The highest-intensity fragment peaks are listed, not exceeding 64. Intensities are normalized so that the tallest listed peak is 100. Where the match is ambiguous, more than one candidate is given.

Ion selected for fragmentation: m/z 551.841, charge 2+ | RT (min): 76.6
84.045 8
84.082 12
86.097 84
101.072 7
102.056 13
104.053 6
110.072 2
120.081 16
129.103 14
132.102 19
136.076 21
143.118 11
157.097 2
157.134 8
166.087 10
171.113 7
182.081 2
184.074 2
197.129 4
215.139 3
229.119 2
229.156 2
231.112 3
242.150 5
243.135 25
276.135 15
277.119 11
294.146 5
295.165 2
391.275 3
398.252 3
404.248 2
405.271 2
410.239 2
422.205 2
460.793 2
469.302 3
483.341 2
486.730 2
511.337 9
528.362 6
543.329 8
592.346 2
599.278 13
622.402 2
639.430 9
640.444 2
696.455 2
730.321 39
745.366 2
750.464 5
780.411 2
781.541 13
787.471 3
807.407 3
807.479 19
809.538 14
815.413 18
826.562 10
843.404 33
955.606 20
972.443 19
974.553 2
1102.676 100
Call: RQILKGLQF
Estimated probability: 0.99
Elemental formula: C51H87N15O12
Monoisotopic mass: 1101.6659 Da
Explained intensity: 48%
Bonds covered: 6 of 8
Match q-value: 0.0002
Fragment ions:
166.087 y1 +F
294.146 y2 +Q
592.346 y5 +KGL
398.252 b3 +RQI
511.337 b4 +L
639.430 b5 +K
696.455 b6 +G
809.538 b7 +L
405.271 b7^2+
469.302 b8^2+ +Q
276.135 y2-18
277.119 y2-17
622.402 b5-17
460.793 b8-17^2+
483.341 a4
781.541 a7
543.329 precursor-17^2+
1102.676 precursor
84.045 imm Q-17
84.082 imm K-17
86.097 imm L/I
101.072 imm Q
120.081 imm F

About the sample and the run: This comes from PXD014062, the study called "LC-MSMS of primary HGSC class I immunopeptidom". This sample is of Homo sapiens origin. These are peptides measured without any protease digest. Acquisition instrument: Q Exactive HF.